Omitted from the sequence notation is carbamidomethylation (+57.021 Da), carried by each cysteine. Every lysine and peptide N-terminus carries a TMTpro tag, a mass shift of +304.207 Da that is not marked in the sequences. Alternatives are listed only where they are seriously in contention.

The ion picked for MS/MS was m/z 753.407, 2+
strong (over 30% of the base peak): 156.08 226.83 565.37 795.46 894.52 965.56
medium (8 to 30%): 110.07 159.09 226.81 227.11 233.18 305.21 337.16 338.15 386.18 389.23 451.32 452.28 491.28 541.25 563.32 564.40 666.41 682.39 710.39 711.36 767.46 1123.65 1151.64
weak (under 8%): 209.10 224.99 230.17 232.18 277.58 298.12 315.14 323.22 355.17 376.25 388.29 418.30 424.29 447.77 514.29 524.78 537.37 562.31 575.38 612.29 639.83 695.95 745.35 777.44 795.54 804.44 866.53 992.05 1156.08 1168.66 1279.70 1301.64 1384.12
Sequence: FITEVAWQAH (confidence 99%)
PTMs: only the fixed ones; Specificity: one end was not made by the enzyme
Identified fragments:
m/z 156.08: y1
m/z 227.11: y2
m/z 355.17: y3
m/z 541.25: y4
m/z 612.29: y5
m/z 711.36: y6
m/z 452.28: b1
m/z 565.37: b2
m/z 666.41: b3
m/z 795.46: b4
m/z 894.52: b5
m/z 965.56: b6
m/z 1151.64: b7
m/z 1279.70: b8
m/z 209.10: y2-H2O
m/z 337.16: y3-H2O
m/z 338.15: y3-NH3
m/z 777.44: b4-H2O
m/z 424.29: a1
m/z 537.37: a2
m/z 767.46: a4
m/z 866.53: a5
m/z 1123.65: a7
m/z 315.14: internal-WQ
m/z 386.18: internal-AWQ
m/z 110.07: imm(H)
m/z 159.09: imm(W)
m/z 305.21: tag ion

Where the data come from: The enzyme used for digestion was trypsin. The instrument used was Orbitrap Fusion Lumos.